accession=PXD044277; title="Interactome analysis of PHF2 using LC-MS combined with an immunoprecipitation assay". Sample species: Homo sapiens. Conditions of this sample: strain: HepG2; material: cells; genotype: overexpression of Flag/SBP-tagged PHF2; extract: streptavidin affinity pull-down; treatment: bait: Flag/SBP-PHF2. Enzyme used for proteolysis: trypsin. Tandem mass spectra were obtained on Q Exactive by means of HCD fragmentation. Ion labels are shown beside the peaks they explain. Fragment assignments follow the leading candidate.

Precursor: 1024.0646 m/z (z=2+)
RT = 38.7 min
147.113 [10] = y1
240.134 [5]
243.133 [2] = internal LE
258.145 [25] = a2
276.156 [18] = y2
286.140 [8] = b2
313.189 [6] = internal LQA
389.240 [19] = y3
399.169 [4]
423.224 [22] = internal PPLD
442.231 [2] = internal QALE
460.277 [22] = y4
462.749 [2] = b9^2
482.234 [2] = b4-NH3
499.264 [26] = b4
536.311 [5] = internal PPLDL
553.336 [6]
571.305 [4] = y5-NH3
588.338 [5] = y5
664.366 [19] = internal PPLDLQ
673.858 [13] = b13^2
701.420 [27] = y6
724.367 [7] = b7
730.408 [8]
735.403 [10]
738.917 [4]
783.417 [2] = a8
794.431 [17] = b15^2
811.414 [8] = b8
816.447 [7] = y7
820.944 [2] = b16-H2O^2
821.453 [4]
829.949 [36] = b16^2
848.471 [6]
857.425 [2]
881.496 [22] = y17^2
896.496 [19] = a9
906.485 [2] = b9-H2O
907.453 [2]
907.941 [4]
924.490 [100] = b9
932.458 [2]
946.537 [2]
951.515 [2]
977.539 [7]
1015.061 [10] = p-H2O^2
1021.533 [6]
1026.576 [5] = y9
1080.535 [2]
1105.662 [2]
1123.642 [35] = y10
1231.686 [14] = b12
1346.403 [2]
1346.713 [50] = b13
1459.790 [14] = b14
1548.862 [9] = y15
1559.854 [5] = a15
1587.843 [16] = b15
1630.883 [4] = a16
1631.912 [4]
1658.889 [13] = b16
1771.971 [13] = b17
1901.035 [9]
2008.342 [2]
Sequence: VE[Carbamidomethyl]GRPGASLPPLDLQALEK
Match confidence: 65%
Competing matches: n/a
Neutral mass: 2046.115 Da